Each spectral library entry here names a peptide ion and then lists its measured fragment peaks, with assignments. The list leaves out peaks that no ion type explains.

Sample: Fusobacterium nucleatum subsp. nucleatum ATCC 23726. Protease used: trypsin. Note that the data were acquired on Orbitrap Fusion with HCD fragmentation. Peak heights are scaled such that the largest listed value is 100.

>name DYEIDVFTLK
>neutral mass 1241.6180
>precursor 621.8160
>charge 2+
251.103(100) "a2"
136.076(63) "immonium Y"
279.098(41) "b2"
129.103(16) "y1-H2O"
147.113(14) "y1"
120.081(11) "immonium F"
722.409(11) "y6"
361.245(9) "y3"
508.314(9) "y4"
835.493(9) "y7"
260.197(9) "y2"
215.140(8) "int. TL"
607.382(7) "y5"
964.534(6) "y8"
130.087(6) "y1-NH3"
201.124(5) "int. ID-CO"
197.129(5) "int. TL-H2O"
243.134(5) "int. EI"
408.141(5) "b3"
249.124(4) "int. FT"
340.151(4) "int. EID-H2O"
358.162(4) "int. EID"
229.119(4) "int. ID"
$$$$
Probability: 99%